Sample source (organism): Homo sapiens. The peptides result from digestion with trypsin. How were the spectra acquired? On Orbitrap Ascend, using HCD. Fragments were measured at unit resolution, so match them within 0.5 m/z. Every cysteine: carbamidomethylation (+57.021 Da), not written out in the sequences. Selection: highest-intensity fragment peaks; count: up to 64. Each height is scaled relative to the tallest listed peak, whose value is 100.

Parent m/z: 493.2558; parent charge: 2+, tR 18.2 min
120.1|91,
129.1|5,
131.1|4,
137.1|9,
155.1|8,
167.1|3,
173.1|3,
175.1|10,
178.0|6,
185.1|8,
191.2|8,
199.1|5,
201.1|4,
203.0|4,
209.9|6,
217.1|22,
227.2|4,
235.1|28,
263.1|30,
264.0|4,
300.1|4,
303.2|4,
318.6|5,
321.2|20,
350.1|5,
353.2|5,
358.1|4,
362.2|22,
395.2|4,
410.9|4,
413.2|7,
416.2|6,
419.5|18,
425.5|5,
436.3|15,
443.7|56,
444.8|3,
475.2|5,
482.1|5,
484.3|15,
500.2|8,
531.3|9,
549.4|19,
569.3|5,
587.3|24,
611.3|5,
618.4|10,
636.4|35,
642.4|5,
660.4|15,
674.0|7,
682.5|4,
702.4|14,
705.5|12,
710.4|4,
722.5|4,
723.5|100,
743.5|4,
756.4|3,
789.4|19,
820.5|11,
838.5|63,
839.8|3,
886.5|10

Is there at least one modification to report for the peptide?
Yes. To be listed: a heavy SILAC label on R7 and a heavy SILAC label on K8.

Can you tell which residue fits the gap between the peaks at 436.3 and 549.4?
The two peaks differ by 113.1; this matches leucine or isoleucine (L/I), residue mass 113.1.

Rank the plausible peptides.
FDSSLDR[+10.0083]K[+8.0142]
Probability correct: 99%

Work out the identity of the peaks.
137.1 = y1-H2O | 155.1 = y1 | 235.1 = a2 | 263.1 = b2 | 321.2 = y2 | 350.1 = b3 | 362.2 = y6 2+ | 436.3 = y3 | 484.3 = precursor-H2O 2+ | 531.3 = y4-H2O | 549.4 = y4 | 618.4 = y5-H2O | 636.4 = y5 | 705.5 = y6-H2O | 723.5 = y6 | 820.5 = y7-H2O | 838.5 = y7

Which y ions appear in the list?
y1, y2, y3, y4, y5, y6 and y7.

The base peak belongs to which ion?
It is y6 at m/z 723.5: the last 6 residues (SSLDRK), charge 1+.

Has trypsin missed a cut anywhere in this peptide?
There are none.

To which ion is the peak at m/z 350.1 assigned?
m/z 350.1, ion b3, the first 3 residues (FDS), charge 1+.